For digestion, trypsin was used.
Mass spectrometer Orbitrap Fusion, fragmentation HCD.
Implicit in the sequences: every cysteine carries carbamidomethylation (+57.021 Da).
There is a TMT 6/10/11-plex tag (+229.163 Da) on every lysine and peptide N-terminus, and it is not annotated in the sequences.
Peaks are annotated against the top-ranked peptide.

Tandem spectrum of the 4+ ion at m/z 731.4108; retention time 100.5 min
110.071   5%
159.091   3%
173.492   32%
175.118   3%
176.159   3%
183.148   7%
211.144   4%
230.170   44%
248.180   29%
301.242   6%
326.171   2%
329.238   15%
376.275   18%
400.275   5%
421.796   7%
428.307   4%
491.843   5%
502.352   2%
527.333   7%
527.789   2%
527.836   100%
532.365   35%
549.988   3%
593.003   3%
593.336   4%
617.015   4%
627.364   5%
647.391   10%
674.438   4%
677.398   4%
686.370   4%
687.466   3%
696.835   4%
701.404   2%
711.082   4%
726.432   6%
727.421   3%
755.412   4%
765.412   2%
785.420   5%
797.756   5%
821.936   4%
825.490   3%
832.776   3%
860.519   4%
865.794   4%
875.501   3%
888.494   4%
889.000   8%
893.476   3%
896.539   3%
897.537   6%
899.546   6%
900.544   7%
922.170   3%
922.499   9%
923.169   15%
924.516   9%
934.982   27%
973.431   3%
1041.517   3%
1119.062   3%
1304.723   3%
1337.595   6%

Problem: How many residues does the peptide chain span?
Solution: A total of 17 residues.

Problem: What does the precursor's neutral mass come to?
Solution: In daltons, 2921.614, from (m/z − 1.00728) × 4.

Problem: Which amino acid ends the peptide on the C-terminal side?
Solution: That is lysine (K).

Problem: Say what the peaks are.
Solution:
ion	m/z
y1	376.275
y3	532.365
y4	647.391
y7^2+	677.398
y9^2+	821.936
y11^2+	934.982
b1	329.238
b2	428.307
b4^2+	421.796
b6^2+	527.836
b10^2+	785.420
b14^3+	797.756
a1	301.242
internal GKPD	627.364
imm W	159.091
whole tag	230.170

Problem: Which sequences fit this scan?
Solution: VVGKPDPECEWYKN[Deamidated]GVK (confidence 0.99)

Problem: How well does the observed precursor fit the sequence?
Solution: Calculated m/z: 731.4106; error: +0.3 ppm.

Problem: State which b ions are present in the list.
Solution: b1, b2, b4, b6, b10 and b14.

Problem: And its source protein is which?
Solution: Titin (A0A8D0P1X1), residues 2051 to 2067 (shared; other genes: 31).